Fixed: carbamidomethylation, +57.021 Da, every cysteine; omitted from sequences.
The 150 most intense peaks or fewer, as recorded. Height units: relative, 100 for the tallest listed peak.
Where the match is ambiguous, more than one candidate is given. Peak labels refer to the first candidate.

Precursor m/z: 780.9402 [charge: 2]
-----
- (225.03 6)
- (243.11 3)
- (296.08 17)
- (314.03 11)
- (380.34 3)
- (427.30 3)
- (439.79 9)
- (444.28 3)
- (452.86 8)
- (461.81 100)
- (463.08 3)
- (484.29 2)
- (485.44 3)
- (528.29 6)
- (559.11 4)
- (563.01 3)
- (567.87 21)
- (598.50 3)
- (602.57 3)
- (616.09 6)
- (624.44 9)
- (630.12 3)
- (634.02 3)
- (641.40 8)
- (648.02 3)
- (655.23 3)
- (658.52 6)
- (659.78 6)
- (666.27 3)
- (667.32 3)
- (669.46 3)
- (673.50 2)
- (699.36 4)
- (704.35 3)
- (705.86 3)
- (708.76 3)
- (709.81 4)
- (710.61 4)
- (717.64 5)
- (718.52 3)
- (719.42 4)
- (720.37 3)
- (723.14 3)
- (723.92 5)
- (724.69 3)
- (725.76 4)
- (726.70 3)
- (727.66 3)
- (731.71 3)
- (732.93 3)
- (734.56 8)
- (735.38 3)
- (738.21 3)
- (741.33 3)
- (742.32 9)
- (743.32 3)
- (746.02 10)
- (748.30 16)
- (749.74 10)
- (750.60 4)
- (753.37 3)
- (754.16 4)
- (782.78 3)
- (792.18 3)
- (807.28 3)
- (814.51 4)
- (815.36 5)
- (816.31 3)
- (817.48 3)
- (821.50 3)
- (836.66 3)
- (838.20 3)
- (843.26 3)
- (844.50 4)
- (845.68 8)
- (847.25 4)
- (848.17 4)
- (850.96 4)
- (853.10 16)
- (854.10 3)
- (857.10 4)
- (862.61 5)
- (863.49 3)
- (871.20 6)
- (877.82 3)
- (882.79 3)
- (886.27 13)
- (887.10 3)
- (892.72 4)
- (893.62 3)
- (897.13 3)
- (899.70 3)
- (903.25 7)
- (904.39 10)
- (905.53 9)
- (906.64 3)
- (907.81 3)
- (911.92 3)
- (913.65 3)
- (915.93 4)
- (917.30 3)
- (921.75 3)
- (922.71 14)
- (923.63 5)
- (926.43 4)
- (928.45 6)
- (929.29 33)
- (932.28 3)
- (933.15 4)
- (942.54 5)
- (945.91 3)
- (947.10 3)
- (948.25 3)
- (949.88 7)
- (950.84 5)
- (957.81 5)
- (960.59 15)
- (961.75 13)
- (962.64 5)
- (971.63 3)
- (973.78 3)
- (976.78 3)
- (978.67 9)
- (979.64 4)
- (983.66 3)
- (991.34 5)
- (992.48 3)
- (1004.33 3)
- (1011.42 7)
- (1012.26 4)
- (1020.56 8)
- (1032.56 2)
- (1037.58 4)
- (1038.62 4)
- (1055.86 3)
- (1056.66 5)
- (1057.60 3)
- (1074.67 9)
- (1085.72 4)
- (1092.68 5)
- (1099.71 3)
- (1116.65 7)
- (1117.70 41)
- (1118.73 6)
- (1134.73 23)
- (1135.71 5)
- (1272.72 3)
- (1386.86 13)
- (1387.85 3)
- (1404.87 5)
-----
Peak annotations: 658.52 [y(5)], 922.71 [y(7) +YT], 461.81 [y(7)++], 1134.73 [y(9) +PD], 567.87 [y(9)++], 624.44 [y(10)++ +L], 427.30 [b(4)], 1117.70 [b(10)], 1386.86 [b(12) +LR], 641.40 [y(5)-NH3], 1020.56 [y(8)-NH3], 1099.71 [b(10)-H2O], 923.63 [y(7) isotope], 1118.73 [b(10) isotope], 1135.71 [y(9) isotope], 1387.85 [b(12) isotope]
Match: [Formyl]-LTALPDYTLTLRR
Est. probability: 0.85
Alternatives: LT[Formyl]ALPDYTLTLRR, probability 0.05
Elemental formula: C70H117N19O21
Theoretical neutral mass: 1559.8671 Da
Explained intensity: 29%
Cleavages seen: 6 of 12
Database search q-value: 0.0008
Measured neutral mass: 1559.866 Da
Order not fixed by the main ion series: L1-A3, P5-D6, Y7-T8, L9-T10, L11-R12

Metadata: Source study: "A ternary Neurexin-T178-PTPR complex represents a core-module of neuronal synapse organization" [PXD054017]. Species in the dataset: Mus musculus and Rattus norvegicus. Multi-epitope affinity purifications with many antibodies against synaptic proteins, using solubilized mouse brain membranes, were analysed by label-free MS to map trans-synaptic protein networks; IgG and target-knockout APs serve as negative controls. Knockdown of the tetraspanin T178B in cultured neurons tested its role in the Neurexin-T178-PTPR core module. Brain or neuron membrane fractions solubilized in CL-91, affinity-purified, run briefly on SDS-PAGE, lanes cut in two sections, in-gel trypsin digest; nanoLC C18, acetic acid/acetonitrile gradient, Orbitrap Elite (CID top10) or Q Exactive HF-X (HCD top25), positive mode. Sample conditions: material: brain membrane fraction; treatment: affinity purification with anti-GBRA1; method: Orbitrap Elite, CID top10. The proteins were cleaved with trypsin. Fragment masses are of low resolution, good to about 0.5 m/z.